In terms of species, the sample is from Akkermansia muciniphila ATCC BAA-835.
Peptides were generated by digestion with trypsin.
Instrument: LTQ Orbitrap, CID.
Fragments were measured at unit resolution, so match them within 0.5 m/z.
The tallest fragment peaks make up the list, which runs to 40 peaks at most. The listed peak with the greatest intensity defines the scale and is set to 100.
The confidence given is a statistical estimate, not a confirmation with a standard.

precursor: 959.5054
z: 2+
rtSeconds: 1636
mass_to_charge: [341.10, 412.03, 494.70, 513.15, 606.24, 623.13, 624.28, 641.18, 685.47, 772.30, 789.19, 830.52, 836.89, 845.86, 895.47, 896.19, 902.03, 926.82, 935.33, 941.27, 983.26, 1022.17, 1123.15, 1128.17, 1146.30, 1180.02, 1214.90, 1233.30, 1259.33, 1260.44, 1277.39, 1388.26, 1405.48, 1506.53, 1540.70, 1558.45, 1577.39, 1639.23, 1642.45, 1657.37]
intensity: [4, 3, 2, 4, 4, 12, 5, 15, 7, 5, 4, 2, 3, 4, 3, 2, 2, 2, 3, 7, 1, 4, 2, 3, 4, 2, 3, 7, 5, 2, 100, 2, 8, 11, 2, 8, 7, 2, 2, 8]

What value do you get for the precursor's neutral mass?
Evaluating 2 × (m/z − 1.00728) gives 1916.996 Da.

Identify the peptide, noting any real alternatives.
NLLATQPGTSYSPEVVNK, confident, 99%

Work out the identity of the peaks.
y7+ = 772.30, y8+ +Y = 935.33, y9+ +S = 1022.17, y12+ +PGT = 1277.39, y13+ +Q = 1405.48, y14+ +T = 1506.53, y15+ +A = 1577.39, y15++ = 789.19, y16++ +L = 845.86, b3+ +NLL = 341.10, b4+ +A = 412.03, b5+ +T = 513.15, b6+ +Q = 641.18, b9+ +PGT = 896.19, b10+ +S = 983.26, b11+ +Y = 1146.30, b12+ +S = 1233.30, b15+ +PEV = 1558.45, y12-H2O+ = 1259.33, y16-H2O++ = 836.89, b6-H2O+ = 623.13, b11-H2O+ = 1128.17, b15-H2O+ = 1540.70

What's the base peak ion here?
At m/z 1277.39: y12+, corresponding to the last 12 residues (PGTSYSPEVVNK), charge 1+.

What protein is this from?
Outer membrane protein assembly factor BamA (Amuc_1053, B2UQZ4), residues 84 to 101.

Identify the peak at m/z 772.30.
m/z: 772.30 | Ion: y7+ | Description: the last 7 residues (SPEVVNK), charge 1+